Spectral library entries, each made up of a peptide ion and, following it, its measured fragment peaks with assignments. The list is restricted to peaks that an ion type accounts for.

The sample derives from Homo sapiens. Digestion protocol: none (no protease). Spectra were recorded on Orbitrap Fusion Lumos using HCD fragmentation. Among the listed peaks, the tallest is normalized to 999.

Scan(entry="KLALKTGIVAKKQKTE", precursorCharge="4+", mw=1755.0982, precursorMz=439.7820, data=[
    (148.060, 316, "y1"),
    (225.159, 209, "b2-NH3"),
    (249.108, 227, "y2"),
    (270.181, 190, "GIV internal"),
    (296.196, 253, "b3-NH3"),
    (313.223, 151, "b3"),
    (381.230, 184, "y6++"),
    (416.748, 169, "y7++"),
    (426.306, 171, "b4"),
    (435.525, 999, "prec-NH3++++"),
    (435.776, 742, "prec-NH3++++ 13C"),
    (466.282, 657, "y8++"),
    (481.967, 197, "y13+++"),
    (505.260, 164, "y4"),
    (505.646, 510, "y14+++"),
    (522.823, 209, "y9++"),
    (543.342, 579, "y15+++"),
    (543.675, 675, "y15+++ 13C"),
    (551.334, 767, "y10++"),
    (601.858, 827, "y11++"),
    (633.355, 373, "y5"),
    (665.907, 350, "y12++"),
    (666.407, 377, "y12++ 13C"),
    (722.450, 239, "y13++"),
    (757.967, 173, "y14++"),
    (761.452, 310, "y6"),
    (832.489, 238, "y7")
])
How sure: 99%

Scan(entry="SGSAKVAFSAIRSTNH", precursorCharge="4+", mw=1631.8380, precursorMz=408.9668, data=[
    (117.066, 302, "a2"),
    (120.081, 999, "imm(F)"),
    (143.118, 106, "VA-CO internal"),
    (145.060, 316, "b2"),
    (156.077, 797, "y1"),
    (171.113, 120, "VA internal"),
    (200.139, 218, "AK internal"),
    (232.092, 78, "b3"),
    (285.119, 90, "b4-H2O"),
    (287.171, 71, "SAK internal"),
    (386.239, 89, "SAKV internal"),
    (399.714, 157, "y7++"),
    (434.716, 166, "y8-NH3++"),
    (443.230, 528, "y8++"),
    (444.242, 143, "y12+++"),
    (496.935, 113, "y14+++"),
    (508.249, 107, "y9-NH3++"),
    (512.280, 83, "b6-H2O"),
    (515.941, 172, "y15+++"),
    (516.764, 436, "y9++"),
    (530.293, 144, "b6"),
    (543.275, 106, "y10-H2O++"),
    (543.772, 120, "y10-NH3++"),
    (552.283, 575, "y10++"),
    (593.306, 103, "y11-NH3++"),
    (601.330, 156, "b7"),
    (601.817, 359, "y11++"),
    (614.296, 75, "y5"),
    (665.866, 102, "y12++"),
    (727.383, 135, "y6"),
    (730.384, 197, "b8-H2O"),
    (731.375, 123, "b8-NH3"),
    (798.422, 136, "y7"),
    (868.426, 84, "y8-NH3"),
    (885.452, 435, "y8"),
    (1032.520, 150, "y9"),
    (1103.554, 93, "y10")
])
How sure: 99%

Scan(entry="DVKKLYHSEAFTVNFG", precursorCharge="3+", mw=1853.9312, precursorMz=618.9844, data=[
    (120.081, 999, "imm(F)"),
    (136.076, 127, "imm(Y)"),
    (173.128, 48, "TV-CO internal"),
    (187.108, 86, "a2"),
    (201.123, 55, "TV internal"),
    (214.118, 39, "VN internal"),
    (223.107, 362, "y2"),
    (234.123, 122, "NF-CO internal"),
    (262.118, 90, "NF internal"),
    (320.124, 78, "y3-NH3"),
    (337.149, 42, "y3"),
    (550.789, 42, "b9++"),
    (586.308, 162, "b10++"),
    (613.312, 44, "prec-NH3+++"),
    (659.844, 189, "b11++"),
    (660.344, 219, "b11++ 13C"),
    (701.361, 540, "b12-H2O++"),
    (710.367, 501, "b12++"),
    (747.435, 35, "b6"),
    (750.895, 217, "b13-H2O++"),
    (759.901, 251, "b13++"),
    (807.919, 53, "b14-H2O++"),
    (808.413, 68, "b14-NH3++"),
    (816.921, 435, "b14++"),
    (817.423, 526, "b14++ 13C"),
    (884.495, 40, "b7"),
    (1171.617, 52, "b10"),
    (1318.672, 41, "b11")
])
How sure: 99%

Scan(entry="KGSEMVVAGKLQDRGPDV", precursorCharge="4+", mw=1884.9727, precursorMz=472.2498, data=[
    (143.118, 69, "VA-CO internal"),
    (171.113, 64, "VA internal"),
    (186.123, 218, "b2"),
    (257.160, 78, "AGK internal"),
    (370.244, 92, "KLQ internal"),
    (384.187, 68, "b4-H2O"),
    (402.197, 297, "b4"),
    (405.143, 32, "GSEM internal"),
    (505.242, 41, "a5"),
    (514.279, 113, "y9++"),
    (515.227, 126, "b5-H2O"),
    (533.238, 709, "b5"),
    (542.790, 361, "y10++"),
    (569.304, 123, "y11-H2O++"),
    (578.308, 999, "y11++"),
    (604.312, 97, "a6"),
    (614.292, 61, "b6-H2O"),
    (627.843, 699, "y12++"),
    (632.306, 546, "b6"),
    (658.314, 149, "y6"),
    (677.378, 92, "y13++"),
    (731.372, 59, "b7"),
    (769.348, 53, "y7-NH3"),
    (786.373, 367, "y7"),
    (899.457, 479, "y8"),
    (1084.573, 105, "y10"),
    (1155.613, 45, "y11")
])
How sure: 99%